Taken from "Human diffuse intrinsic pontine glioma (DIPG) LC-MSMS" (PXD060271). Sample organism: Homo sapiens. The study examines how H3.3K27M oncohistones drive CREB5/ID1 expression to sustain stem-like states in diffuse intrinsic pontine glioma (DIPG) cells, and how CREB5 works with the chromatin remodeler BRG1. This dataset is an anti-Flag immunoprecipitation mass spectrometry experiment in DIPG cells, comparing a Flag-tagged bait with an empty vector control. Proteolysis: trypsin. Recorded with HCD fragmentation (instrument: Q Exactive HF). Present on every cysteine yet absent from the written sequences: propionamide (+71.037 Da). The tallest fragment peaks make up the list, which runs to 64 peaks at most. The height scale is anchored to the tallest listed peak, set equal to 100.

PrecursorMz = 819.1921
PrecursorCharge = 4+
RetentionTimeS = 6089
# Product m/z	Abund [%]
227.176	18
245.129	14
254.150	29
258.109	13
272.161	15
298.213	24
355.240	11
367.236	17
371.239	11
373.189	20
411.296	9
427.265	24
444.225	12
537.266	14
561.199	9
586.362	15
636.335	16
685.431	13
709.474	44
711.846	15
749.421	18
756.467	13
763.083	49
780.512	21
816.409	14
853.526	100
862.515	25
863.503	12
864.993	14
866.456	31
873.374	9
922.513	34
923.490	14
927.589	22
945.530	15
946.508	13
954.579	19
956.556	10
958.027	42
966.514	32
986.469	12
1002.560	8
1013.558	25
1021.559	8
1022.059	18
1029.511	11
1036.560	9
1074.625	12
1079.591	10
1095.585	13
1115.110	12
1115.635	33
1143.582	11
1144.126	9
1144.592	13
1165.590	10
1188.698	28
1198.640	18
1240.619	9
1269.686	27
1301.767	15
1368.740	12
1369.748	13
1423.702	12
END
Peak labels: y5 586.362; y6 +V 685.431; y7 +A 756.467; y8 +P 853.526; y8^2 427.265; y9 +T 954.579; y11 +DE 1198.640; y12 +A 1269.686; y13 +V 1368.740; b3 +ALS 272.161; b3-H2O 254.150; b4-H2O 367.236; b10-H2O 1002.560; b11-H2O 1115.635; internal PPNID 537.266; internal CEQE 561.199; internal PPNIDV 636.335; y13+i 1369.748
Plausible peptides: {"ALSIPPNIDVLLCEQEVVADETPAVQAVLR": 0.90}
Modified residues: only the fixed ones
Precursor error: +2.0 ppm
Explained intensity: 33%
Bond coverage: 9 of 29
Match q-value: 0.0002
Protein match: ATP-binding cassette sub-family F member 1 (ABCF1, Q8NE71)
Taxon: Homo sapiens
Precursor neutral mass: 3272.739 Da
Residues whose order the peaks leave open: A1-S3, I4-V17, D20-E21, Q26-R30